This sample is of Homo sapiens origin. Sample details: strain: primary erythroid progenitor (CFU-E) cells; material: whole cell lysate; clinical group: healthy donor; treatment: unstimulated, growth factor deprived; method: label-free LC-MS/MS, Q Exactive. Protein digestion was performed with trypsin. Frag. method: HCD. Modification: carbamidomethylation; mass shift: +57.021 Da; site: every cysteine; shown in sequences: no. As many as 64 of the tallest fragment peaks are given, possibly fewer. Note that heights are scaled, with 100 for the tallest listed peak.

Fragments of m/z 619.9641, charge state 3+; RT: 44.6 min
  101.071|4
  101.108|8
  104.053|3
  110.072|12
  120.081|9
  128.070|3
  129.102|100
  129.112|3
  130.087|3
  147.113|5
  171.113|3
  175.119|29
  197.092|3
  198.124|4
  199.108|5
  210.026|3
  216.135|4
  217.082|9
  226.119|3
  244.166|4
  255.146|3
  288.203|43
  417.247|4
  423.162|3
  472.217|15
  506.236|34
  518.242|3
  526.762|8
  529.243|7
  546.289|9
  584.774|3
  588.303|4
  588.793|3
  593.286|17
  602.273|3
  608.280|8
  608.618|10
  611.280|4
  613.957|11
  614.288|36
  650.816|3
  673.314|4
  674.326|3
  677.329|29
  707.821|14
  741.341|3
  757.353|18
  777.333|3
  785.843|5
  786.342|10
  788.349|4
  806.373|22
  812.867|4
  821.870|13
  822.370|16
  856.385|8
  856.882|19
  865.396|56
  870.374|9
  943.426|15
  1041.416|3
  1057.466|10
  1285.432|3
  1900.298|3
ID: KSEVNDKNHEMEEIR, probability 0.99
Elemental formula: C75H124N24O29S
Error: +1.0 ppm
Intensity explained: 65%
Bonds covered: 13 of 14
From protein: Structural maintenance of chromosomes protein 1A (SMC1A, Q14683)
Residues: 881-895
Taxon: Homo sapiens
Neutral mass: 1856.870 Da
Residues the ladder does not order: N5-D6
Annotated peaks:
ion	m/z
y(1)	175.119
y(2)	288.203
y(3)	417.247
y(4)	546.289
y(5)	677.329
y(6)	806.373
y(7)	943.426
y(7)^2	472.217
y(8)	1057.466
y(8)^2	529.243
y(9)^2	593.286
y(11)^2	707.821
y(12)^2	757.353
y(13)^2	821.870
y(14)^2	865.396
b(2)	216.135
b(6)	673.314
b(9)^2	526.762
b(13)^2	785.843
y(6)-H2O	788.349
y(9)-NH3^2	584.774
y(13)-H2O^2	812.867
y(14)-H2O^2	856.385
y(14)-NH3^2	856.882
b(2)-H2O	198.124
b(2)-NH3	199.108
b(9)-NH3^2	518.242
b(13)-NH3^2	777.333
a(1)	101.108
parent-H2O^3	613.957
parent-NH3^3	614.288
int(SE)	217.082
Imm-M	104.053
Imm-H	110.072
Imm-R	129.112
y(13)^2 isotope	822.370